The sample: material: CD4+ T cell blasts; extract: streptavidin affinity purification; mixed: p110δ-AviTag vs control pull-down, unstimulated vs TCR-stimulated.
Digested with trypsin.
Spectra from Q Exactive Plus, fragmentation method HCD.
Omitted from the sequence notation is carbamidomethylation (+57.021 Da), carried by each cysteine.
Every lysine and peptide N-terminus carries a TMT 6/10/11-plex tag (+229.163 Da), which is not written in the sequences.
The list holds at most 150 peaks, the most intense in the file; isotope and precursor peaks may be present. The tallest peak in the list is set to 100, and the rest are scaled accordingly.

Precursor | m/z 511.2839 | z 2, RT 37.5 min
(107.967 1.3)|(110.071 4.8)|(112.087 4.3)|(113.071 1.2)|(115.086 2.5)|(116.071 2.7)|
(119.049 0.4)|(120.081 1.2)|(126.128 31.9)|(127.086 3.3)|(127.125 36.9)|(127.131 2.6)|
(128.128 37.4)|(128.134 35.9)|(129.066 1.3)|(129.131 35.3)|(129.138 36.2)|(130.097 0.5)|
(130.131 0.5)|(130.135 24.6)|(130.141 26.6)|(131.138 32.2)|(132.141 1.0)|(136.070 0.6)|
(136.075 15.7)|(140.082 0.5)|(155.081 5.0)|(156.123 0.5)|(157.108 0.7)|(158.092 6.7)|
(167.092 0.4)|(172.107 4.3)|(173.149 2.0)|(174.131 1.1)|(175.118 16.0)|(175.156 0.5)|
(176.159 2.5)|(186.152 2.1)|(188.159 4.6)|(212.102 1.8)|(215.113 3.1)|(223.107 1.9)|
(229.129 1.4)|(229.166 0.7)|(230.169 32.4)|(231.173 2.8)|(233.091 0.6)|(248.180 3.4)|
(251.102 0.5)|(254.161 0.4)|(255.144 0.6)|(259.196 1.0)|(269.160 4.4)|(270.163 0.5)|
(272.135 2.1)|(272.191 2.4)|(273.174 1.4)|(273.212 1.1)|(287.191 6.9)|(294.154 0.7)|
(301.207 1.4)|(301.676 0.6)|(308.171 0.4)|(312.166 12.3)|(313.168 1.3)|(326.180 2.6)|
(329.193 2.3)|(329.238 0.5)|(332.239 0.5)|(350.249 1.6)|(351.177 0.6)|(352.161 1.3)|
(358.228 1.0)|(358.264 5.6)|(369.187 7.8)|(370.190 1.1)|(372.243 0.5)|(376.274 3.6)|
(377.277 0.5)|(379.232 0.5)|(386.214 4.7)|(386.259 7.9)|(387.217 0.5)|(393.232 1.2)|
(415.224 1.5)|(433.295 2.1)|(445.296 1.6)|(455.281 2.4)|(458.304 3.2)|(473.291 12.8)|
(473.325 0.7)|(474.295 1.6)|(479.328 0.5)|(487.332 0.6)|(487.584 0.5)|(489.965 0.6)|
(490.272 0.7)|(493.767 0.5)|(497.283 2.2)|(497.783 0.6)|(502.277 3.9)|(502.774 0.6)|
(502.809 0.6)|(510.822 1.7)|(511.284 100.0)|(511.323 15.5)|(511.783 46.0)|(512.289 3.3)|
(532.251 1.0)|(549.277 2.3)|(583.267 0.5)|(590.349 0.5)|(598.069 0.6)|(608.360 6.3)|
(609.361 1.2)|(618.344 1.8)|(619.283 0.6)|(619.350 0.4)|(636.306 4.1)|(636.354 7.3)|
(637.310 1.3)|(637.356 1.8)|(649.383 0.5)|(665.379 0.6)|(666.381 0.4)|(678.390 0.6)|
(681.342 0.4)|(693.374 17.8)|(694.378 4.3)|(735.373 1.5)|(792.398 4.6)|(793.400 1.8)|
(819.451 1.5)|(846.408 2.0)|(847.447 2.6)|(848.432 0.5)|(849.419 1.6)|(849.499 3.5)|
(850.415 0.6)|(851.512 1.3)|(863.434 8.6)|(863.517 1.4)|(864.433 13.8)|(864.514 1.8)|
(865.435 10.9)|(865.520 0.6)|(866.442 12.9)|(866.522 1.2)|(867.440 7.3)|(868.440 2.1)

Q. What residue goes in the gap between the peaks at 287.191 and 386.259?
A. The peaks are 99.068 apart, matching valine (V) with residue mass 99.068.

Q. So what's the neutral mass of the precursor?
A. First m/z − 1.00728, then × 2: 1020.553 Da.

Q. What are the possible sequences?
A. GVSYGPGR
ID confidence: very strong, 99%

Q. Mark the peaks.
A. 112.09: imm R-NH3, 126.13: reporter ion, 127.09: int. GP-CO, 127.13: reporter ion, 127.13: reporter ion, 128.13: reporter ion, 128.13: reporter ion, 129.13: reporter ion, 129.14: reporter ion, 130.13: reporter ion, 130.14: reporter ion, 130.14: reporter ion, 131.14: reporter ion, 132.14: reporter ion isotope, 136.08: imm Y, 155.08: int. GP, 157.11: y1-H2O, 158.09: y1-NH3, 175.12: y1, 212.10: int. GPG, 215.11: y2-NH3, 223.11: int. SY-CO, 230.17: whole tag, 231.17: whole tag isotope, 233.09: int. SY-H2O, 251.10: int. SY, 259.20: a1, 287.19: b1, 312.17: y3-NH3, 313.17: y3-NH3 isotope, 329.19: y3, 358.26: a2, 369.19: y4-NH3, 370.19: y4-NH3 isotope, 386.21: y4, 386.26: b2, 387.22: y4 isotope, 445.30: a3, 455.28: b3-H2O, 473.29: b3, 474.30: b3 isotope, 502.28: p-H2O^2+, 502.77: p-H2O^2+ isotope, 511.28: p^2+, 511.78: p^2+ isotope, 512.29: p^2+ 2nd isotope, 532.25: y5-NH3, 549.28: y5, 608.36: a4, 609.36: a4 isotope, 618.34: b4-H2O, 619.28: y6-NH3, 619.35: b4-H2O isotope, 636.31: y6, 636.35: b4, 637.31: y6 isotope, 637.36: b4 isotope, 665.38: a5, 666.38: a5 isotope, 693.37: b5, 694.38: b5 isotope, 735.37: y7, 819.45: a7, 847.45: b7

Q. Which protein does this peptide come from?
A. Tyrosine-protein kinase JAK3 (Jak3, Q62137), residues 884 to 891.

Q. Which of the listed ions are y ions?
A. y1, y3, y4, y5, y6 and y7.